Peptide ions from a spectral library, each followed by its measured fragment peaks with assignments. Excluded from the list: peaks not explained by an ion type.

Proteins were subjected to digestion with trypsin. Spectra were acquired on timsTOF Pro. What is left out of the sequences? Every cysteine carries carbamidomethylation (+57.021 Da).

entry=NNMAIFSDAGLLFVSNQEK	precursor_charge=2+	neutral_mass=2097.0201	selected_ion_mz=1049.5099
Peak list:
360.1306|33 b_3+, 404.2090|16 y_3+, 414.1452|16 b_4-NH3+, 431.1693|79 b_4+, 544.2557|59 b_5+, 588.2602|14 y_5-NH3+,
605.2878|98 y_5+, 674.2944|29 b_6-NH3+, 691.3188|56 b_6+, 704.3562|100 y_6+, 778.3555|15 b_7+, 851.4171|88 y_7+,
947.4116|22 b_9-NH3+, 964.5107|26 y_8+, 1134.5165|23 b_11+, 1134.6212|15 y_10+, 1205.6620|26 y_11+, 1407.7079|52 y_13+
END
Chance of being right: 99%

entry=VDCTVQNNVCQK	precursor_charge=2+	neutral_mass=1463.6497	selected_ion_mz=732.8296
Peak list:
375.1313|9 b_3+, 435.2019|44 y_3+, 458.1649|74 b_4-H2O+, 476.1827|12 b_4+, 534.2684|15 y_4+, 557.2360|30 b_5-H2O+,
625.7847|21 y_10++, 648.3105|49 y_5+, 685.2866|11 b_6-H2O+, 703.3161|10 b_6+, 723.8308|7 parent-H2O++, 745.3266|38 y_6-NH3+,
762.3534|91 y_6+, 873.3871|84 y_7-NH3+, 890.4158|100 y_7+, 931.3929|24 b_8+, 989.4820|58 y_8+, 1030.4618|7 b_9+,
1090.5277|19 y_9+, 1250.5573|11 y_10+, 1464.6505|44 parent+
END
Chance of being right: 99%

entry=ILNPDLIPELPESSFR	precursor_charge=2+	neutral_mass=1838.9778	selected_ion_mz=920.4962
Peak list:
326.1714|5 int. PDL, 439.2512|7 int. PDLI, 440.2112|12 int. LNPD, 496.2455|3 y_4+, 536.2704|2 b_5-NH3+, 553.2954|20 b_5+,
638.3843|8 a_6+, 666.3785|36 b_6+, 722.3473|16 y_6+, 762.4448|6 b_7-NH3+, 779.4655|34 b_7+, 807.4171|3 y_14++,
835.4404|2 y_7+, 964.4771|2 y_8+, 1061.5225|100 y_9+, 1174.6091|13 y_10+, 1287.7030|2 y_11+, 1499.7698|35 y_13+
END
Chance of being right: 99%

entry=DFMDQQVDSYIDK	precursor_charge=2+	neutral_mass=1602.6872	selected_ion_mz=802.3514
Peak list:
235.1056|17 a_2+, 262.1374|13 y_2+, 263.1013|22 b_2+, 375.1302|15 int. MDQ, 375.2242|32 y_3+, 394.1408|12 b_3+,
509.1685|23 b_4+, 625.3160|100 y_5+, 637.2289|27 b_5+, 662.7809|13 y_11-NH3++, 671.3042|17 y_11++, 740.3447|84 y_6+,
839.4122|100 y_7+, 949.4456|38 y_8-H2O+, 967.4681|44 y_8+, 1078.5005|49 y_9-NH3+, 1095.5288|16 y_9+
END
Chance of being right: 99%